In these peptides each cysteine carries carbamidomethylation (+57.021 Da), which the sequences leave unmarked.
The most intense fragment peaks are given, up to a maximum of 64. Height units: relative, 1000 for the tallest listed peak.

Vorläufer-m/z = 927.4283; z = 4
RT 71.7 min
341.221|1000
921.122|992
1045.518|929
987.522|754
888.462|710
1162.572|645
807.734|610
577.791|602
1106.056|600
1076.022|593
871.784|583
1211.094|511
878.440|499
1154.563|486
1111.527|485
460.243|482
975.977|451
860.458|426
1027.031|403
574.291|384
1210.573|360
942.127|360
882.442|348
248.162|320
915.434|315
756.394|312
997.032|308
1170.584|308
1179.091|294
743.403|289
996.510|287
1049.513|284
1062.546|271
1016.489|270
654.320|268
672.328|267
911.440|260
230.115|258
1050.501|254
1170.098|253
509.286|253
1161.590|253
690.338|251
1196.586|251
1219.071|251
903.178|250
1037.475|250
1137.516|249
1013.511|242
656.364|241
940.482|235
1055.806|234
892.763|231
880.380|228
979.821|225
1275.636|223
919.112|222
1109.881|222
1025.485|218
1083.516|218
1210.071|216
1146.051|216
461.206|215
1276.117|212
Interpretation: SPFEIIS(ph)PPAS(ph)PPEM(ox)TGQRVPSAPGQESPVPDTK
Conf.: 0.90
Also possible: none
Chemical formula: C155H246N40O59P2S
Monoisotopic mass: 3705.6675 Da
Explained intensity: 25%
Cleavages seen: 10 of 33
Taxon: Mus musculus
Measured neutral mass: 3705.684 Da
Peak identities: 248.16 = y2+ +TK, 460.24 = y4+ +PD, 656.36 = y6+ +PV, 743.40 = y7+ +S, 577.79 = y11++, 1049.51 = y20++, 1162.57 = y22++ +PE, 1211.09 = y23++ +P, 807.73 = y23+++, 461.21 = b4+, 574.29 = b5+ +I, 888.46 = y17-NH3++, 1179.09 = y23-CH4SO++, 756.39 = b7-H3PO4+

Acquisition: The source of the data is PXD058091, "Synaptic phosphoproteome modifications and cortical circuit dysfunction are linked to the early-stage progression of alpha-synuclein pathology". Source species: Mus musculus. Protein cleavage by trypsin. How were the spectra acquired? On Orbitrap Fusion Lumos, using HCD.